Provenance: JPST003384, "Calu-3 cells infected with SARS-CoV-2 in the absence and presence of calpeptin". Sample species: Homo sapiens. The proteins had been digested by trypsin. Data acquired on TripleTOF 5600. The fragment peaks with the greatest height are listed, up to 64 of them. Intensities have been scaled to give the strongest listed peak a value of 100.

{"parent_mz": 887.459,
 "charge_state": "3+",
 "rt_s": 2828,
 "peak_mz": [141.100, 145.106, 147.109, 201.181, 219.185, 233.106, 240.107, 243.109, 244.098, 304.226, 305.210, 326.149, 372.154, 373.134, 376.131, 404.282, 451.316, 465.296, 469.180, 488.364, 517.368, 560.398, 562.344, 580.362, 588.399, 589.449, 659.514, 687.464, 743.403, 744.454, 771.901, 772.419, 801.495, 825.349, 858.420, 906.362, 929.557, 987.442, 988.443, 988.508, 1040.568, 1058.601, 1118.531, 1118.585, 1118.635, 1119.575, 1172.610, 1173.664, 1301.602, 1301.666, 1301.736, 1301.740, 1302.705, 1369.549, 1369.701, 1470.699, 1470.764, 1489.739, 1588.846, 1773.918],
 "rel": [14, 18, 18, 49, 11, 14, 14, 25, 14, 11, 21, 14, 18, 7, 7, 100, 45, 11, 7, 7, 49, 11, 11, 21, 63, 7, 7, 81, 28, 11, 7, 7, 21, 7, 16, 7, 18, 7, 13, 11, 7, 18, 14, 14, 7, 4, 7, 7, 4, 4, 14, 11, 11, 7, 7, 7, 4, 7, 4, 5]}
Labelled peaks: y1+ +K[iTRAQ8plex] 451.316, y2+ +E 580.362, y6+ 1118.531, y13++ 987.442, b1+ +[iTRAQ8plex]-V 404.282, b2+ +L 517.368, b3+ +A 588.399, b4+ +V 687.464, b6+ +NQ 929.557, b7+ +E 1058.601, y2-H2O+ 562.344, y9-H2O+ 1470.699, a3+ 560.398, int NQ 243.109, int ENE 373.134, cleaved tag 305.210
Ranking:
1. [iTRAQ8plex]-VLAVNQENEQLMEDYEK[iTRAQ8plex] (prob. 99%)
Modifications: an iTRAQ 8-plex tag on the N-terminus and an iTRAQ 8-plex tag on K17
Calculated monoisotopic mass: 2659.3625 Da
Backbone bonds with an ion: 9 of 16
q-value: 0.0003
From protein: Alpha-actinin-1 (ACTN1, P12814)
Protein positions: 265-281
Species: Homo sapiens
Residues the ladder does not order: N5-Q6, N8-L11, M12-Y15